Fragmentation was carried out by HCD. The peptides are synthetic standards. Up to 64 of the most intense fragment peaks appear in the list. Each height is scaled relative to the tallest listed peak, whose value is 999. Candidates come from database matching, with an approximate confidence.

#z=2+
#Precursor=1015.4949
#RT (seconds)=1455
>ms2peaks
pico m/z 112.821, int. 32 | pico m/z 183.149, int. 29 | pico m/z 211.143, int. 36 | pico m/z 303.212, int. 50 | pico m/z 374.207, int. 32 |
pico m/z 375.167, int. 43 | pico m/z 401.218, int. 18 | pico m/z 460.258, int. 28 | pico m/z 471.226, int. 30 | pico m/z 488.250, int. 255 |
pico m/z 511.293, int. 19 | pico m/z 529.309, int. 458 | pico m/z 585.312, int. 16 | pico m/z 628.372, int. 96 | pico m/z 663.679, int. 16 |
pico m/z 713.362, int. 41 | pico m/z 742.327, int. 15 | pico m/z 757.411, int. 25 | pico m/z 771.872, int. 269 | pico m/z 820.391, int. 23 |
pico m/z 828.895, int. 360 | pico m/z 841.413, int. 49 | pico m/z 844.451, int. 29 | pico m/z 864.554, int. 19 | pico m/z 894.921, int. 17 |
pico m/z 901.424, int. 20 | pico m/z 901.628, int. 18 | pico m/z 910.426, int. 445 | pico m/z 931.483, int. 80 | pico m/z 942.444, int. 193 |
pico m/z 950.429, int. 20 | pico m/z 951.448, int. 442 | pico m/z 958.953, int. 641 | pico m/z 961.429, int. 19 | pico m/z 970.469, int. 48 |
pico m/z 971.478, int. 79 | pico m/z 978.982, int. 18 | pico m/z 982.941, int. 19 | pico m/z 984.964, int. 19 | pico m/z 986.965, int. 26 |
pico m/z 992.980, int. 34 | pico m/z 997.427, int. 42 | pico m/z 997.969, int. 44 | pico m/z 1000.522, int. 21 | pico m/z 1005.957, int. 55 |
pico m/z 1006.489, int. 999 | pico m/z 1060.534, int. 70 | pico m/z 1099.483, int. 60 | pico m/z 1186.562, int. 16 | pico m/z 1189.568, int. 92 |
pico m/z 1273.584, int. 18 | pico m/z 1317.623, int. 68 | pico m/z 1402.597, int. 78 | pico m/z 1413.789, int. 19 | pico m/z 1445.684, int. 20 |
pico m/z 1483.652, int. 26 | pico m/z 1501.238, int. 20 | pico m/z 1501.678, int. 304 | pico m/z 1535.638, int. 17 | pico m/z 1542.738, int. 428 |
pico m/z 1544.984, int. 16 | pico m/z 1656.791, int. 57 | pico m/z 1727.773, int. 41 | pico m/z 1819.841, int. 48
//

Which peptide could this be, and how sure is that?
LPYNPQQEESSEVPERK (99%)

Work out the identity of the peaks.
y2 = 303.212, y4 = 529.309, y5 = 628.372, y6 = 757.411, y7 = 844.451, y8 = 931.483, y9 = 1060.534, y10 = 1189.568, y11 = 1317.623, y12 = 1445.684, y13 = 1542.738, y13++ = 771.872, y14 = 1656.791, y14++ = 828.895, y15 = 1819.841, y15++ = 910.426, y16++ = 958.953, b2 = 211.143, b3 = 374.207, b4 = 488.250, b6 = 713.362, b7 = 841.413, b8 = 970.469, b12 = 1402.597, b13 = 1501.678, b15 = 1727.773, b16++ = 942.444, y4-H2O = 511.293, y15-H2O++ = 901.424, y16-NH3++ = 950.429, b4-NH3 = 471.226, a2 = 183.149, a4 = 460.258, p-H2O++ = 1006.489, internal-PYN = 375.167

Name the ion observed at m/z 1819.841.
m/z 1819.841: y15, the last 15 residues (YNPQQEESSEVPERK), charge 1+.

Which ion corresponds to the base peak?
Assignment for m/z 1006.489: p-H2O++, i.e. the whole peptide after loss of water.